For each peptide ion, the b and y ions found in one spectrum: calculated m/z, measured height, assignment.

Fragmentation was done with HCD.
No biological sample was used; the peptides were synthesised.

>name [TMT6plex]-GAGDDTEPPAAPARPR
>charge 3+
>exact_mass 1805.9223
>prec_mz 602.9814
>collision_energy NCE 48
Ion m/z,Abund,Ion
175.119,0.190,y1
272.172,0.320,y2
287.192,0.270,b1
298.685,0.200,y5++
334.204,0.100,y6++
358.229,0.290,b2
369.722,0.040,y7++
415.250,0.250,b3
418.248,0.480,y8++
428.273,0.020,y3
466.775,0.120,y9++
499.310,0.020,y4
530.277,0.650,b4
596.363,0.190,y5
645.304,1.000,b5
667.400,0.070,y6
738.437,0.090,y7
746.352,0.210,b6
835.490,0.140,y8
875.394,0.150,b7
932.542,0.040,y9

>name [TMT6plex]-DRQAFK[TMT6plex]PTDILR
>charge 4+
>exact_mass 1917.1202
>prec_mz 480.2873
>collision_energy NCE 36
Ion m/z,Abund,Ion
175.119,0.360,y1
251.153,0.130,b2++
288.203,0.020,y2
315.182,0.030,b3++
345.197,0.070,b1
350.701,0.020,b4++
357.711,0.060,y6++
401.287,0.290,y3
402.245,0.040,b6+++
424.235,0.010,b5++
468.278,0.020,b8+++
501.298,0.070,b2
506.621,1.000,b9+++
516.314,0.050,y4
525.317,0.100,y11+++
536.340,0.100,y7++
544.315,0.140,b10+++
582.010,0.130,b11+++
602.864,0.020,b6++
609.874,0.090,y8++
617.362,0.070,y5
645.393,0.080,y9++
701.914,0.010,b8++
709.422,0.060,y10++
714.414,0.280,y6
759.427,0.110,b9++
815.969,0.030,b10++
847.462,0.030,b5

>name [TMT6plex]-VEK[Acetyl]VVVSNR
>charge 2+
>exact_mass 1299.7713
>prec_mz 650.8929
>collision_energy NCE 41
Ion m/z,Abund,Ion
175.119,0.870,y1
289.162,0.110,y2
329.239,0.400,b1
376.194,0.160,y3
458.281,0.410,b2
574.331,0.210,y5
628.387,1.000,b3
673.399,0.200,y6
727.455,0.870,b4
826.524,0.460,b5
843.505,0.300,y7
925.592,0.070,b6
972.547,0.290,y8

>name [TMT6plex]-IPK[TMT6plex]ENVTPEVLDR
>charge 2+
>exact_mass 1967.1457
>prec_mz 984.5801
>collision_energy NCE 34
Ion m/z,Abund,Ion
175.119,0.350,y1
290.146,0.020,y2
343.254,0.580,b1
403.230,0.020,y3
502.298,0.120,y4
570.363,0.020,b6++
620.887,0.060,b7++
728.394,0.110,y6
733.935,0.090,b9++
764.930,0.010,y11++
783.469,0.050,b10++
813.457,1.000,y12++
829.441,0.040,y7
840.011,0.030,b11++
897.524,0.070,b12++
926.608,0.040,b4
928.510,0.030,y8
1040.651,0.030,b5
1042.553,0.070,y9
1139.719,0.030,b6
1171.595,0.030,y10
1240.767,0.040,b7
1466.862,0.020,b9
1528.853,0.010,y11
1625.906,0.140,y12
1794.041,0.020,b12

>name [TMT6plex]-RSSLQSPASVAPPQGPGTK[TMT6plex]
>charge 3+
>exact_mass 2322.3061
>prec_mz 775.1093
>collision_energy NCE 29
Ion m/z,Abund,Ion
316.202,0.030,y4++
376.276,0.060,y1
408.742,0.010,y6++
444.759,0.020,b6++
457.269,0.130,y7++
477.323,0.020,y2
493.285,0.010,b7++
505.795,1.000,y8++
528.804,0.090,b8++
534.345,0.030,y3
541.314,0.030,y9++
572.320,0.300,b9++
621.854,0.230,b10++
631.398,0.150,y4
657.372,0.440,b11++
688.419,0.230,y5
705.899,0.050,b12++
754.425,0.010,b13++
801.478,0.020,b5
816.478,0.050,y6
818.454,0.030,b14++
846.965,0.020,b15++
888.510,0.030,b6
913.530,0.270,y7
1010.583,0.370,y8
1056.600,0.020,b8
1081.620,0.050,y9
1143.632,0.060,b9
1242.700,0.080,b10
1313.737,0.420,b11

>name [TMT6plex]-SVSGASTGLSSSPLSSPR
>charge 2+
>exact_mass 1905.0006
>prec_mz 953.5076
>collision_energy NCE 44
Ion m/z,Abund,Ion
175.119,0.260,y1
272.172,0.330,y2
317.202,1.000,b1
359.204,0.130,y3
416.271,0.300,b2
446.236,0.120,y4
503.303,0.280,b3
559.320,0.050,y5
560.324,0.360,b4
631.361,0.330,b5
656.373,0.200,y6
718.393,0.200,b6
743.405,0.080,y7
819.441,0.120,b7
830.437,0.050,y8
876.462,0.400,b8
917.469,0.080,y9
989.547,0.120,b9
1030.553,0.040,y10
1076.578,0.060,b10
1087.574,0.090,y11
1163.611,0.040,b11
1188.622,0.050,y12
1250.643,0.020,b12
1275.654,0.050,y13
1346.691,0.020,y14
1403.713,0.040,y15
1490.745,0.060,y16
1589.813,0.020,y17
1731.896,0.020,b17

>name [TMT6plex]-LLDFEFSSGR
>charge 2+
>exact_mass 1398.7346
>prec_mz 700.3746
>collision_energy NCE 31
Ion m/z,Abund,Ion
232.140,0.030,y2
319.172,0.050,y3
343.254,0.410,b1
406.204,0.040,y4
456.338,0.190,b2
553.273,0.360,y5
571.365,1.000,b3
682.315,0.070,y6
718.434,0.140,b4
829.384,0.920,y7
847.476,0.510,b5
944.411,0.220,y8
994.545,0.150,b6
1057.495,0.420,y9
1081.577,0.120,b7
1168.609,0.050,b8
1225.630,0.110,b9